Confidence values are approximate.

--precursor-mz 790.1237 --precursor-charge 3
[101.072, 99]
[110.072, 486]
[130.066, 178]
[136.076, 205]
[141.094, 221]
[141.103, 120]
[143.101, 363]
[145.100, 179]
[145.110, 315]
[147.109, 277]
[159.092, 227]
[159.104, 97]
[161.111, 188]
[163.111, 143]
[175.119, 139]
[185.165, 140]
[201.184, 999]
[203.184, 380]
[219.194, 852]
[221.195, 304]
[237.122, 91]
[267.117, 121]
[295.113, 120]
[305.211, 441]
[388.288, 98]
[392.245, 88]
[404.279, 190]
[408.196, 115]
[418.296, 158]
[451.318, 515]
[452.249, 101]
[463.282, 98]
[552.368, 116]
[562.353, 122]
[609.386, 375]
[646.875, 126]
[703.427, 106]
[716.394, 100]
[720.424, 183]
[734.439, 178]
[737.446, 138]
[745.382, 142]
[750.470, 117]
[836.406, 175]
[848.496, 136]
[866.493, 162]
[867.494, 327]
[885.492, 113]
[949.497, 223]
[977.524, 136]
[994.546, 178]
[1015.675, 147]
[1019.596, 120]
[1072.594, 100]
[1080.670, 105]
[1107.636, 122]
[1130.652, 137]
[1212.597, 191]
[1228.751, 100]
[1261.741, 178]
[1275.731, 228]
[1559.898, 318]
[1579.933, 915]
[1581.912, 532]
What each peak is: 451.318: y1 +K(itraq8), 552.368: y2 +T, 609.386: y3 +G, 737.446: y4 +Q, 866.493: y5 +E, 994.546: y6 +Q, 1107.636: y7 +L, 1261.741: b8, 720.424: y4-NH3, 977.524: y6-NH3, 1130.652: b7-H2O, 185.165: a2, 101.072: imm. Q, 159.092: imm. W, 305.211: tag ion
Best hit: VLDTK(itraq8)WTLLQEQGTK(itraq8) (99%)
Modifications: an iTRAQ 8-plex tag on K5 and an iTRAQ 8-plex tag on K15
Cleavages seen: 7 of 14
Stretches of unproven order: V1-L8

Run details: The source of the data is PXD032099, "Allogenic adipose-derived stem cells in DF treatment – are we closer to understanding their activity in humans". The biological material was derived from Homo sapiens. Experimental condition: material: wound scraping; clinical group: neuropathic diabetic foot ulcer. Enzyme used for proteolysis: trypsin. Note that the instrument was Q Exactive. Multiply charged fragments may be listed at their singly charged m/z, since the data were charge-deconvoluted.